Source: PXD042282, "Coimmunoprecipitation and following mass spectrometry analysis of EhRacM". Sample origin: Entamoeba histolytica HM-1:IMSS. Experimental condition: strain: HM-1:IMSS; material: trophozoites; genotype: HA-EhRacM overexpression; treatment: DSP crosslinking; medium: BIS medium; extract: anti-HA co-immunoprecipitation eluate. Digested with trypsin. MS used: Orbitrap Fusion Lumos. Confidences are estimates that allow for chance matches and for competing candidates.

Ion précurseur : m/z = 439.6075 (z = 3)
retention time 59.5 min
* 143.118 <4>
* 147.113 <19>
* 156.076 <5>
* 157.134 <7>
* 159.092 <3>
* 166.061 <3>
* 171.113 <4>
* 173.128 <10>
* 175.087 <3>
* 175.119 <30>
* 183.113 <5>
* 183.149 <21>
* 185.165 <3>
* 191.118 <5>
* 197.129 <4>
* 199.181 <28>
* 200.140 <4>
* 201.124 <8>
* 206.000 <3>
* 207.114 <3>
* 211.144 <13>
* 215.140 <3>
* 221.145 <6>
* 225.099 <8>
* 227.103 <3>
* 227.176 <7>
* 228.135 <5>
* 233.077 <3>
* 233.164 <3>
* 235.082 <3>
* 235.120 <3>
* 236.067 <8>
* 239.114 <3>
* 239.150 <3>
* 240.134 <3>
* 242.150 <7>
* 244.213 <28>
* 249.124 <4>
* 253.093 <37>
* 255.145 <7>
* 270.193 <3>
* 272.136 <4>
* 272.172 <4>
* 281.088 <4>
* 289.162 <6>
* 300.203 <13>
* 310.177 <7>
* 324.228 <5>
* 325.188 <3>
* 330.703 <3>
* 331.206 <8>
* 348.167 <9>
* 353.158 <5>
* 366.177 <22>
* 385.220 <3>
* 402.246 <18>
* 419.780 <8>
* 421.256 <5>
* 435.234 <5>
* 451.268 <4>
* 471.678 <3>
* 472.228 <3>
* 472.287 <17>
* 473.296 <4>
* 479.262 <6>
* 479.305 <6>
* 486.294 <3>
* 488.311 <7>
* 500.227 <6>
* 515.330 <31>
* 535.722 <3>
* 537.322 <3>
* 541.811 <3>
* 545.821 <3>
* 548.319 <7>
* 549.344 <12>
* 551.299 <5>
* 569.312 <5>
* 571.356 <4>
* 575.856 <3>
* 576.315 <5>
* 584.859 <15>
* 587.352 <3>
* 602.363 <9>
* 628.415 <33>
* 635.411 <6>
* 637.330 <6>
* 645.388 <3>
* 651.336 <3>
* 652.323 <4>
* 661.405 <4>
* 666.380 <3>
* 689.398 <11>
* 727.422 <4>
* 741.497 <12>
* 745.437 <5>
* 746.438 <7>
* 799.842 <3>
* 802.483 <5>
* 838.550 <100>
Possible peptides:
- IIDHPIIILNR (99%)
Precursor error: +2.3 ppm
Intensity explained: 44%
Cleavages seen: 10 of 10
Protein match: Uncharacterized protein (EHI_107030, C4M144)
Location: 621-631
Protein's organism: Entamoeba histolytica
Labelled peaks: y_1 175.119, y_2 289.162, y_3 402.246, y_4 515.330, y_5 628.415, y_6 741.497, y_7 838.550, y_7²⁺ 419.780, y_8²⁺ 488.311, y_9²⁺ 545.821, y_10²⁺ 602.363, b_2 227.176, b_4 479.262, b_4²⁺ 240.134, b_5 576.315, b_6 689.398, b_7 802.483, y_2-NH3 272.136, y_3-NH3 385.220, a_2 199.181, a_4 451.268, a_5 548.319, a_6 661.405, internal PII 324.228, internal IDH 366.177